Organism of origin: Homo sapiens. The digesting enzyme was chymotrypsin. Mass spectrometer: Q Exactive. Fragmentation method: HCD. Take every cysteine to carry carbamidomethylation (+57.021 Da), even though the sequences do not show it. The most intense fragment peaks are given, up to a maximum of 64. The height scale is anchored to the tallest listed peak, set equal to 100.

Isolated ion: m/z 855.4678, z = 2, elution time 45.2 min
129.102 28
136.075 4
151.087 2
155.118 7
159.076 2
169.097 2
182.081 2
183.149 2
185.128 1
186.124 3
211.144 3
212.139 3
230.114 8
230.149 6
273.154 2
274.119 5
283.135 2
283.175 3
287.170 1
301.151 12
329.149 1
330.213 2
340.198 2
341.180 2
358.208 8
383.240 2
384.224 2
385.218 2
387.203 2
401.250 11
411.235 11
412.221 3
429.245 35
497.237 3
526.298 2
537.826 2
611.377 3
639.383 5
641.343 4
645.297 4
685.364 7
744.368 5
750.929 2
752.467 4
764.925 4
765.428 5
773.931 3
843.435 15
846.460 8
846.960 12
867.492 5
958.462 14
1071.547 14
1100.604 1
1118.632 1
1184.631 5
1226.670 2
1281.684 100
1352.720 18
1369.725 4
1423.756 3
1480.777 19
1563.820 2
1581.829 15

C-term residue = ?
Y = tyrosine.

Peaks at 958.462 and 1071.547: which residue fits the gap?
gap=113.085; residue=leucine or isoleucine (L/I); residue mass=113.084

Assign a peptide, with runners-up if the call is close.
KTGAAPIIDVVRSGYY, 99%

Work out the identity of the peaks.
  136.075 immonium Y
  159.076 internal TG
  169.097 internal AP
  182.081 y1
  183.149 internal PI-CO
  211.144 internal PI
  212.139 b2-H2O
  230.114 internal TGA
  230.149 b2
  287.170 b3
  301.151 internal TGAA
  330.213 a4
  340.198 b4-H2O
  341.180 b4-NH3
  358.208 b4
  401.250 a5
  411.235 b5-H2O
  412.221 b5-NH3
  429.245 b5
  526.298 b6
  639.383 b7
  641.343 y11 2+
  645.297 y5
  744.368 y6
  752.467 b8
  764.925 b15 2+
  765.428 b15 2+ isotope
  843.435 y7
  846.460 precursor-H2O 2+
  846.960 precursor-H2O 2+ isotope
  867.492 b9
  958.462 y8
  1071.547 y9
  1184.631 y10
  1281.684 y11
  1352.720 y12
  1423.756 y13
  1480.777 y14
  1563.820 y15-H2O
  1581.829 y15